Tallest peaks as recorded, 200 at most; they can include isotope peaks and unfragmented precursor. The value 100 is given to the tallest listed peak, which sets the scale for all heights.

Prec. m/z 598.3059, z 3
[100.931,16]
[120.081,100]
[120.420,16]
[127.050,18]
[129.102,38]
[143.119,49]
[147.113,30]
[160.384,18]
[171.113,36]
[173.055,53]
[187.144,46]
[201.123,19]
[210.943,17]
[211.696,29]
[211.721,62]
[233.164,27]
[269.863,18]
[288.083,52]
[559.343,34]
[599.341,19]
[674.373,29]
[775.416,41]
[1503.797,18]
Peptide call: GDDAIFAATGVTDGELLK
Confidence: 0.90
Molecular formula: C78H125N19O29
Calculated monoisotopic mass: 1791.8891 Da
Mass error: +3.8 ppm
Bonds covered: 7 of 17
From protein: Fructose-1,6-bisphosphatase class 2 (glpX, Q03224)
Protein positions: 262-279
Measured neutral mass: 1791.896 Da
Stretches of unproven order: G1-D2, A4-V11, G14-E15
Annotated peaks:
immonium F 120.081
y1-H2O 129.102
y1 147.113
b2 173.055
y3++ 187.144
internal VT 201.123
b3 288.083
y5 559.343
y6 674.373
y7 775.416

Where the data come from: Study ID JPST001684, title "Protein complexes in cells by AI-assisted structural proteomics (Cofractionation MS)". Taxonomy: Bacillus subtilis subsp. subtilis str. 168. Conditions of this sample: strain: 168. The peptides come from proteins digested with trypsin. The mass spectrometer was Q Exactive.